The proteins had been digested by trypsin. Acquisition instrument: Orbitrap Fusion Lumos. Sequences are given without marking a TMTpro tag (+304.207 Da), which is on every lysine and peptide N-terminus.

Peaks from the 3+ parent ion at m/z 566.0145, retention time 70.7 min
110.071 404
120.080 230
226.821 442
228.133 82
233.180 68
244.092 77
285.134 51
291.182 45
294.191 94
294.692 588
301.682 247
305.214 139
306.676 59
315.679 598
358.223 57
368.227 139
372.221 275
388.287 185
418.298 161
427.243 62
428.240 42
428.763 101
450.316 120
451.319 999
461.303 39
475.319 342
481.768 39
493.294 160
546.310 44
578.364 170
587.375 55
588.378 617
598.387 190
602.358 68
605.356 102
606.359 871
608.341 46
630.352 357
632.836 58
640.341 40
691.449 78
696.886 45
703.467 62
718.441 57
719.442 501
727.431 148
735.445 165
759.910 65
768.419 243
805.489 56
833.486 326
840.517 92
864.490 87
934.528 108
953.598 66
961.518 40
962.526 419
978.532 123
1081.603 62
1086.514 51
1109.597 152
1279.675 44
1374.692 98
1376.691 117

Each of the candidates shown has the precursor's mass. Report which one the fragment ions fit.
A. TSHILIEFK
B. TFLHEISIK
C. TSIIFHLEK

Selected: A, TSHILIEFK.

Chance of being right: 0.99
Fragment ions:
110.071  imm. H
120.080  imm. F
291.182  y2-NH3++
305.214  whole tag
306.676  b3-H2O++
315.679  b3++
372.221  b4++
428.763  b5++
451.319  y1
493.294  b2
598.387  y2
602.358  a3
630.352  b3
727.431  y3
840.517  y4
953.598  y5